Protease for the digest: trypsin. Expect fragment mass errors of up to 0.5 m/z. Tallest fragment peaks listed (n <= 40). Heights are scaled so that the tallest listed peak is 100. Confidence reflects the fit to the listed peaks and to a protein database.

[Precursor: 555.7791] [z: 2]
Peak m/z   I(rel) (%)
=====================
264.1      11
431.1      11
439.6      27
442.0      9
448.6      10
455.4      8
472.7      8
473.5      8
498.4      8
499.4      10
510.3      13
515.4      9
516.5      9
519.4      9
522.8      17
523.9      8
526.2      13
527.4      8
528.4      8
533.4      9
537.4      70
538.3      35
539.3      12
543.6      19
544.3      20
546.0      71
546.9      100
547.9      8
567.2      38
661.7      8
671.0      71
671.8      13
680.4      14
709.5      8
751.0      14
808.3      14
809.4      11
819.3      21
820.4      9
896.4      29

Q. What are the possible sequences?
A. {"ITSEIGTSM[+15.9949]R": "very strong, 99%"}

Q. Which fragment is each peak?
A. 510.3 [y4]; 567.2 [y5]; 680.4 [y6]; 809.4 [y7]; 896.4 [y8]; 499.4 [y9^2]; 431.1 [b4]; 544.3 [b5]; 546.9 [prec-H2O^2]

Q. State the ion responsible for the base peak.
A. The signal at m/z 546.9 corresponds to prec-H2O^2, namely the whole peptide after loss of water.

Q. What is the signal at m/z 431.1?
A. The annotation at m/z 431.1 is b4, which stands for the first 4 residues (ITSE), charge 1+.

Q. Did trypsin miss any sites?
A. Missed sites: 0.